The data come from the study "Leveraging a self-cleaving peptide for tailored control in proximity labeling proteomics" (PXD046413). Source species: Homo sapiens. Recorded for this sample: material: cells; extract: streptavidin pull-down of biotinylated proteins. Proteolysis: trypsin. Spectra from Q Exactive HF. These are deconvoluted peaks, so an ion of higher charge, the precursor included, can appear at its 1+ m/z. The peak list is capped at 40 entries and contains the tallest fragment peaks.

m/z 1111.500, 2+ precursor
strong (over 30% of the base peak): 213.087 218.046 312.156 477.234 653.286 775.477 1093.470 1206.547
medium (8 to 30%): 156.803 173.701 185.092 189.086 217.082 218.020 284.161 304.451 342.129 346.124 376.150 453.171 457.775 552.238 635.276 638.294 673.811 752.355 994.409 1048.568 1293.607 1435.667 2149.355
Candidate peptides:
- HGEEVTPEDVLSAAM(+15.99)YPDVF 0.90
Mods: oxidation on M15
Monoisotopic mass: 2220.9885 Da
Bond coverage: 9 of 19
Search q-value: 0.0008
Protein's organism: Homo sapiens
Specificity: one end was not made by the enzyme
Order not fixed by the main ion series: H1-E4, P7-D9, M15-Y16, P17-F20
Peak assignments:
477.234	y4
453.171	b4
552.238	b5
653.286	b6
994.409	b9
1093.470	b10
1206.547	b11
1293.607	b12
1435.667	b14
635.276	b6-H2O
638.294	b12-H2O++
673.811	b13-H2O++
185.092	internal PD-CO
213.087	internal PD
312.156	internal PDV
342.129	internal PED
376.150	internal YPD